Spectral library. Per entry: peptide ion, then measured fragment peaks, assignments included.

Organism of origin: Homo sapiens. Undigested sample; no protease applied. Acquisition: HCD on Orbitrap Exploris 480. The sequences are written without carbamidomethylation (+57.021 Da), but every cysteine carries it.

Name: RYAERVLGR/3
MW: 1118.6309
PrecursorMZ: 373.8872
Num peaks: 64
110.071 8
112.087 25 R-NH3 immonium
112.112 9
113.107 19
115.087 26
116.071 14
118.086 13
125.108 7
127.087 10
129.102 15
132.066 10
136.075 12 Y immonium
140.082 12
141.102 12
147.102 14
155.119 8
157.109 8 y(1)-H2O
175.119 26 y(1)
190.145 12
204.123 9
215.114 9 y(2)-NH3
232.139 32 y(2)
233.127 12
238.165 19
264.181 30
279.196 14
292.183 11 y(5)-NH3(2+)
300.701 41 y(5)(2+)
320.170 8 b(2)
324.231 8
338.679 31 b(5)(2+)
345.225 59 y(3)
354.202 42
356.071 24
356.222 11 y(6)-H2O(2+)
358.069 14
359.743 8
364.750 26
365.248 30
367.587 9
368.208 100 p-NH3(3+)
368.257 8
383.276 10
388.215 9 b(6)(2+)
391.210 21 b(3)
400.740 25 y(7)(2+)
444.292 39 y(4)
444.756 10 b(7)(2+)
454.273 10
473.267 16 b(8)(2+)
473.762 18 y(8)-NH3(2+)
481.782 9
482.271 91 y(8)(2+)
483.332 10
492.256 10 a(4)
520.253 32 b(4)
530.799 46
537.279 14
551.809 10
575.398 9
583.369 10 y(5)-NH3
659.324 21 b(5)-NH3
758.397 10 b(6)-NH3
783.447 7 y(7)-NH3
Certainty: high, 99%

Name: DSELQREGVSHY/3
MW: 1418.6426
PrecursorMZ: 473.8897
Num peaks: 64
110.071 100 H immonium
115.050 7
129.102 24
130.050 24
132.066 7
136.076 14 Y immonium
139.050 4
141.103 4
147.102 4
156.077 5
157.061 9
175.072 49 a(2)
182.081 7 y(1)
185.056 12 b(2)-H2O
189.087 7 SE-CO internal
197.103 6 SH-CO internal
197.128 5
199.072 9 SE-H2O internal
203.066 18 b(2)
215.138 4
217.082 5 SE internal
225.099 10 SH internal
261.155 5
301.130 4 y(2)-H2O
314.098 14 b(3)-H2O
319.140 20 y(2)
332.109 4 b(3)
383.703 4
397.699 5
406.173 11 y(3)
424.206 10 y(7)(2+)
440.243 10
445.239 4
454.240 8
456.286 9
463.245 7
464.298 7
464.798 14
468.302 4
479.230 5 y(8)-H2O(2+)
479.725 9 y(8)-NH3(2+)
480.220 4
488.235 20 y(8)(2+)
504.765 5
518.253 5
518.762 6
519.260 7
527.767 7
535.769 4 y(9)-H2O(2+)
544.778 35 y(9)(2+)
562.264 5 y(5)
600.294 10 y(10)-H2O(2+)
609.298 22 y(10)(2+)
631.338 4
652.814 4 y(11)(2+)
657.332 7
683.383 5
752.404 4
770.413 14
784.428 4
812.427 7
871.459 5
881.448 11
899.460 19
Certainty: high, 99%

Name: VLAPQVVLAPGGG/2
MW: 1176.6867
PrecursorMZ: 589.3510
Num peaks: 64
110.071 4
112.076 2
115.050 2 y(2)-H2O
115.087 2
116.071 1
120.081 5
127.086 6 PG-CO internal
129.102 17
133.061 6 y(2)
136.076 6
138.055 1
141.102 4 AP-CO internal
147.101 2
155.082 28 PG internal
165.068 2
169.097 4 AP internal
172.108 2
185.165 7 a(2)
190.083 6 y(3)
198.123 2 PQ-CO internal
212.103 11 PGG internal
213.160 12 b(2)
226.119 22 PQ internal
226.147 1
243.146 4
283.141 2 APGG internal
284.197 5 b(3)
287.135 100 y(4)
297.155 3 APQ internal
297.193 4
304.691 1
312.228 1 VVL internal
325.187 26 PQV internal
342.214 2
354.226 2
358.172 13 y(5)
368.231 2
383.266 3 VVLA internal
396.212 4
424.256 19 PQVV internal
438.270 2
467.297 2
468.314 1
481.315 1 a(5)
495.292 8
509.308 7 b(5)
523.322 2
533.355 2
537.341 9 PQVVL internal
563.358 2
571.328 2
580.385 6 a(6)
591.349 2 b(6)-NH3
594.359 2
608.377 23 b(6)
636.406 2
679.417 7
707.444 10 b(7)
721.460 3
778.482 2
792.501 3
820.526 3 b(8)
841.512 1
891.560 2 b(9)
Certainty: high, 99%

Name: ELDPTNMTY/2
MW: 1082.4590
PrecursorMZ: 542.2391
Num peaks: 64
116.071 8
120.081 7
123.045 7
129.066 7
129.102 27
130.050 27
136.076 67 Y immonium
145.062 6
147.044 5
147.102 14
165.054 57
171.113 7
181.098 8
182.061 5
182.081 100 y(1)
185.094 6
190.071 6
197.129 36
199.108 7
205.101 5
215.139 39 a(2)
216.098 6
225.123 27 b(2)-H2O
233.096 8
237.124 6
243.045 5
265.119 9 y(2)-H2O
283.129 41 y(2)
284.009 12
295.141 16 PTN-H2O internal
296.126 5 DPT-H2O internal
313.151 37 PTN internal
314.137 7 DPT internal
315.041 16
329.128 5 TNM-H2O internal
335.161 36
340.150 12 b(3)-H2O
347.140 6 TNM internal
353.193 5
368.195 7
379.198 6
410.169 5
416.198 5
428.178 11 DPTN internal
444.192 19 PTNM internal
495.655 5
497.001 5
510.202 5 y(4)-H2O
520.240 7
524.266 20
527.230 7
528.219 5 y(4)
538.252 7 b(5)-H2O
559.222 10
652.297 7 b(6)-H2O
670.303 13 b(6)
708.308 6 y(6)-H2O
741.243 7
758.248 7
776.257 5
783.338 8 b(7)-H2O
801.351 8 b(7)
935.278 7
953.285 7
Certainty: high, 99%